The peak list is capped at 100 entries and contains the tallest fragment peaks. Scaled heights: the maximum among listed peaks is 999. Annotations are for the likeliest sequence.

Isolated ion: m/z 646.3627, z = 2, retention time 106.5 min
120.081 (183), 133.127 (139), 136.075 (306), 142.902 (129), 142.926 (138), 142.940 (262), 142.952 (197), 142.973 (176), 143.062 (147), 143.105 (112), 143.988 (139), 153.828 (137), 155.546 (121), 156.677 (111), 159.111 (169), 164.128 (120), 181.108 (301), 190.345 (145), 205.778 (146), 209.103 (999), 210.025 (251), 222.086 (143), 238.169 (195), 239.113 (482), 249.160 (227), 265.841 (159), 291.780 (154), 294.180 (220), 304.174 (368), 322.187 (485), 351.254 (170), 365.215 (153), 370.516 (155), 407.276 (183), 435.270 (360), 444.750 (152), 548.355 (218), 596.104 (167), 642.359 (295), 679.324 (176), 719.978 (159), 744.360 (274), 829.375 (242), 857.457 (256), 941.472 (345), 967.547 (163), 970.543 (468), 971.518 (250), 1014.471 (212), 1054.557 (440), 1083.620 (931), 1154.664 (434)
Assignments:
  133.13 y1-H2O
  136.08 imm. Y
  181.11 a2
  209.10 b2
  238.17 y2
  304.17 b3-H2O
  322.19 b3
  351.25 y3
  407.28 a4
  435.27 b4
  548.36 b5
  744.36 y6
  857.46 y7
  941.47 b8
  970.54 y8
  1054.56 b9
  1083.62 y9
  1154.66 y10
Best match: HALIIYDDLSK(+4.03)
Posterior probability: 99%
Molecular formula: C59H90[2H]4N14O18
Monoisotopic mass: 1290.7122 Da
Mass error: -1.0 ppm
Share of listed intensity explained: 53%
Bonds covered: 7 of 10
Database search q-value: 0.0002
From protein: ATP synthase F(1) complex subunit alpha, mitochondrial (ATP5F1A, P25705)
Location: 306-316
Precursor neutral mass: 1290.711 Da
Order not fixed by the main ion series: Y6-D8, S10-K11

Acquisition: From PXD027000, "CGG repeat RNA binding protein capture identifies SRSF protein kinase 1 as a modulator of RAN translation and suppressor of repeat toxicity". The sample is from Homo sapiens. Triplex SILAC HEK293T, PP7-tagged RNA baits captured with PCP-3xFLAG on M2 FLAG beads; on-bead DTT reduction and trypsin digestion; 50 cm PepMap C18 nano-LC, 180 min gradient; Orbitrap Fusion. Conditions of this sample: strain: HEK293T; material: cells; extract: FLAG pull-down of PP7-tagged RNA. Peptides were generated by digestion with trypsin. MS/MS on Orbitrap Fusion, fragmentation by HCD.